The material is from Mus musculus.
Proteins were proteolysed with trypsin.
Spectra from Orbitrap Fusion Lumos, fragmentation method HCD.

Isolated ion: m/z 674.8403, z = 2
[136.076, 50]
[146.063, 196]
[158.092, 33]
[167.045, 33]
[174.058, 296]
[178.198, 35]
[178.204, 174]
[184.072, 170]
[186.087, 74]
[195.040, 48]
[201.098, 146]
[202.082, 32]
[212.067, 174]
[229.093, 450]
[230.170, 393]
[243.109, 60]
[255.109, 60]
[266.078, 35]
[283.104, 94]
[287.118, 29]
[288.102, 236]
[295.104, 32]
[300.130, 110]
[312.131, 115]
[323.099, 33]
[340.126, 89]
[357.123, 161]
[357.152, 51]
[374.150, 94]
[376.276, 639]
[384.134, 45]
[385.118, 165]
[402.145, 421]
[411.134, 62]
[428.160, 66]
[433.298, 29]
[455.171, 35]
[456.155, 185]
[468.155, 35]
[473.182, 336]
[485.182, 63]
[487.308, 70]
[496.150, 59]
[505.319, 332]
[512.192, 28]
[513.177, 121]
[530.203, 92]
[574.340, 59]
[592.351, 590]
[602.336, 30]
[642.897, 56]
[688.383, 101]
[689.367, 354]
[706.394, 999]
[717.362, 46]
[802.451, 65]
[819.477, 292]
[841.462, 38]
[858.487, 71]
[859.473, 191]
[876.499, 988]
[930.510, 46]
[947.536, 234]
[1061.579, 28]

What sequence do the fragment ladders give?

Precursor at m/z 674.8403 and 2+, hence neutral mass 1347.666 Da.

y-ion ladder, read starting at the C-terminus, from H2O plus a proton (19.018):
y1 376.276: +357.258 = K(+229.16)
y2 505.319: +129.043 = E
y3 592.351: +87.032 = S
y4 706.394: +114.043 = N
y5 819.477: +113.083 = L/I
y6 876.499: +57.022 = G
y7 947.536: +71.037 = A
y8 1061.579: +114.043 = N
Difference between MH+ and the last y ion: 287.09 = a gap (residues unknown)

Take a proton (1.007) as the start and read the b series from the N-terminus:
b1 174.058: +173.051 = M with the terminal +42.01
b2 288.102: +114.044 = N
b3 402.145: +114.043 = N
b4 473.182: +71.037 = A
b5 530.203: +57.021 = G

Record: peptide (ac)-MNNAGLNSEK(tmt), matched; mass 1347.666 Da, calculated. The steps do not tell L from I, so the letters chosen there are not shown by the ladders.

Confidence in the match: 99%
Annotation:
- 146.063: a1
- 158.092: NA-CO internal
- 174.058: b1
- 184.072: NS-H2O internal
- 186.087: NA internal
- 201.098: NN-CO internal
- 202.082: NS internal
- 229.093: NN internal
- 230.170: cleaved tag
- 243.109: NAG internal
- 288.102: b2
- 300.130: NNA internal
- 357.152: NNAG internal
- 374.150: a3
- 376.276: y1
- 384.134: b3-H2O
- 385.118: b3-NH3
- 402.145: b3
- 455.171: b4-H2O
- 456.155: b4-NH3
- 473.182: b4
- 487.308: y2-H2O
- 505.319: y2
- 512.192: b5-H2O
- 513.177: b5-NH3
- 530.203: b5
- 574.340: y3-H2O
- 592.351: y3
- 688.383: y4-H2O
- 689.367: y4-NH3
- 706.394: y4
- 802.451: y5-NH3
- 819.477: y5
- 858.487: y6-H2O
- 859.473: y6-NH3
- 876.499: y6
- 930.510: y7-NH3
- 947.536: y7
- 1061.579: y8